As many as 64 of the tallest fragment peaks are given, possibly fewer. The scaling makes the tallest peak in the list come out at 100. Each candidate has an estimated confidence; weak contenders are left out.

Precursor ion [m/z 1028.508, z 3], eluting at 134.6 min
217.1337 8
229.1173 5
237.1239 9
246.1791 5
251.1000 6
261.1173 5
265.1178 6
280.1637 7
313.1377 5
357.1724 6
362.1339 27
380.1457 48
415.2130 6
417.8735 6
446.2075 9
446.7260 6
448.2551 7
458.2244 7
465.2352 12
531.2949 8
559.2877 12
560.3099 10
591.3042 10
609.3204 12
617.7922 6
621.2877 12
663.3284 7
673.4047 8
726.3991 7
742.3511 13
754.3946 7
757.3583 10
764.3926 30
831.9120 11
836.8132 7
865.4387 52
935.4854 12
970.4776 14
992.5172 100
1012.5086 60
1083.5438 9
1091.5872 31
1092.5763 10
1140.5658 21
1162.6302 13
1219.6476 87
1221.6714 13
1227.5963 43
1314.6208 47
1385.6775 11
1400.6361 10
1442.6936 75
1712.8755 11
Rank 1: IDTPTVVDEIPFSNLGASSQFTTNTSSVR
Chance of being right: 0.90
PTMs: none
Formula: C133H211N35O49
Monoisotopic mass: 3082.5095 Da
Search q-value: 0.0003
Measured neutral mass: 3082.502 Da
Order not shown by the fragments: I1-D2, T3-V7, D8-E9, P11-L15, T23-T25, S26-R29
Interpreted peaks: b2 (229.12), internal PFSN (446.21), y4 (448.26), y5-H2O (531.29), internal PFSNL (559.29), b6-H2O (609.32), b7 (726.40), y7 (764.39), y8 (865.44), b9 (970.48), y9 (1012.51), b10 (1083.54), y10 (1140.57), y11 (1227.60), y12 (1314.62), y13 (1385.68), y14 (1442.69)

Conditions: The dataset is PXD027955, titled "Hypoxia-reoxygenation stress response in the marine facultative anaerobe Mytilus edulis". Sample origin: Mytilus edulis. The digestion used trypsin. The experiment used Q Exactive as its mass spectrometer.